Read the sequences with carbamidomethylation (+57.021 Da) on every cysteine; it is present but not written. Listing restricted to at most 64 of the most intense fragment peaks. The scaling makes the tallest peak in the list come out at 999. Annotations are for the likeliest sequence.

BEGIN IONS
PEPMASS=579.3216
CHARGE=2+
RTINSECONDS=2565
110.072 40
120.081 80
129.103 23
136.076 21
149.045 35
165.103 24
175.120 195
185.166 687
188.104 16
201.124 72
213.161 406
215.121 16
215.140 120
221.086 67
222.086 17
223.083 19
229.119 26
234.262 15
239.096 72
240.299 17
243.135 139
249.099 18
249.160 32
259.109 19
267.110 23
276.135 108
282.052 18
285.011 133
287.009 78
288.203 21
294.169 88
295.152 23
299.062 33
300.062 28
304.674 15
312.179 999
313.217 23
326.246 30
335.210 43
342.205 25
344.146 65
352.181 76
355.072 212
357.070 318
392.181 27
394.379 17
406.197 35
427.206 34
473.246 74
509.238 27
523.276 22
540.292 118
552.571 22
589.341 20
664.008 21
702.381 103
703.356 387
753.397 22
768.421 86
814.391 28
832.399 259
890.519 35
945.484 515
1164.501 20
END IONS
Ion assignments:
175.120,y1 +R
312.179,y2 +H
427.206,y3 +D
540.292,y4 +L
703.356,y5 +Y
352.181,y5++
832.399,y6 +E
945.484,y7 +L
473.246,y7++
213.161,b2 +IV
326.246,b3 +L
294.169,y2-H2O
295.152,y2-NH3
814.391,y6-H2O
185.166,a2
201.124,int(LD-CO)
215.140,int(LE-CO)
229.119,int(LD)
243.135,int(LE)
342.205,int(VLE)
392.181,int(YLD)
406.197,int(LEY)
110.072,Imm-H
136.076,Imm-Y
Top candidate: IVLEYLDHR
Confidence in the match: 99%
PTMs: none
Formula: C53H84N14O15
Precursor error: +4.0 ppm
Intensity explained: 69%
Bonds covered: 7 of 8
Organism: Homo sapiens
Observed mass: 1156.629 Da
Order taken from the database: I1-V2

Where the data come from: Sample source (organism): Homo sapiens. Protein digestion was performed with trypsin. Which fragmentation method? HCD.